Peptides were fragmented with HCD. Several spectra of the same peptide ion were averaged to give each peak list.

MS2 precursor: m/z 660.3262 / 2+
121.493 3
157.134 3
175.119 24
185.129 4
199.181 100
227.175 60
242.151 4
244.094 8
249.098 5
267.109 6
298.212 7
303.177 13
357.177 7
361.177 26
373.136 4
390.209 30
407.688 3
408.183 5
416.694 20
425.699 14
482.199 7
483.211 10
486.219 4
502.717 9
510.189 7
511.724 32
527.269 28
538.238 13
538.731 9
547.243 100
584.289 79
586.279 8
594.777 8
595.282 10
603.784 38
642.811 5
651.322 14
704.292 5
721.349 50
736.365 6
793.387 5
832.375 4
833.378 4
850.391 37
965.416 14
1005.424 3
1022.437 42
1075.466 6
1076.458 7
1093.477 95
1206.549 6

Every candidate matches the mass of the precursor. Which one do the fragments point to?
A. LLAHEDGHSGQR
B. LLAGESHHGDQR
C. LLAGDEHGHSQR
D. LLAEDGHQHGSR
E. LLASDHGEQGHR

LLAGDEHGHSQR, labeled C.

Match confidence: near certain, 99%
Peaks accounted for:
175.119	y(1)+ +R
303.177	y(2)+ +Q
390.209	y(3)+ +S
527.269	y(4)+ +H
584.289	y(5)+ +G
721.349	y(6)+ +H
361.177	y(6)++
850.391	y(7)+ +E
425.699	y(7)++
965.416	y(8)+ +D
483.211	y(8)++
1022.437	y(9)+ +G
511.724	y(9)++
1093.477	y(10)+ +A
547.243	y(10)++
1206.549	y(11)+ +L
603.784	y(11)++
227.175	b(2)+ +LL
298.212	b(3)+ +A
736.365	b(7)+
793.387	b(8)+ +G
832.375	y(7)-H2O+
416.694	y(7)-H2O++
502.717	y(9)-H2O++
1075.466	y(10)-H2O+
1076.458	y(10)-NH3+
538.238	y(10)-H2O++
538.731	y(10)-NH3++
594.777	y(11)-H2O++
199.181	a(2)+
651.322	prec-H2O++
157.134	int(LA-CO)
185.129	int(LA)
242.151	int(LAG)
244.094	int(AGD)
249.098	int(EH-H2O)
267.109	int(EH)
357.177	int(LAGD)
373.136	int(AGDE)
595.282	y(11)-H2O++ M+1
833.378	y(7)-H2O+ M+1